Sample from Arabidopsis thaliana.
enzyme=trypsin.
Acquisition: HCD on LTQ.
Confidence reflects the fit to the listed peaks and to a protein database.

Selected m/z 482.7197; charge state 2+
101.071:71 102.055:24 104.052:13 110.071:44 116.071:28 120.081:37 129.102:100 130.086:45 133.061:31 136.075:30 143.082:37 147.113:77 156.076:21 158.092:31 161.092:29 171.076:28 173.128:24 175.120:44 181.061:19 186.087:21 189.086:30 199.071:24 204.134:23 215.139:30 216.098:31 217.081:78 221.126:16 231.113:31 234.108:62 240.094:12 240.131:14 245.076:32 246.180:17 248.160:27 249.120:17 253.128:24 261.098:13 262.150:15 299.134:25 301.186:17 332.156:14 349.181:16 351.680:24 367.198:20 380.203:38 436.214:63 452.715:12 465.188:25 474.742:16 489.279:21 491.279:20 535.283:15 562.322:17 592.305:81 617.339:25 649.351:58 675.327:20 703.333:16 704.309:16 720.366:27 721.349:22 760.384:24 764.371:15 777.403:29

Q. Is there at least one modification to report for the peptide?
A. The answer is no.

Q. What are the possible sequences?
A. DEQGVSSSR
ID confidence: confident, 99%

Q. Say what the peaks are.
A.
101.07: immonium Q
102.06: immonium E
158.09: y1-NH3
175.12: y1
217.08: a2
245.08: b2
262.15: y2
332.16: y3-NH3
349.18: y3
351.68: y7-H2O²⁺
436.21: y4
535.28: y5
592.31: y6
703.33: y7-NH3
720.37: y7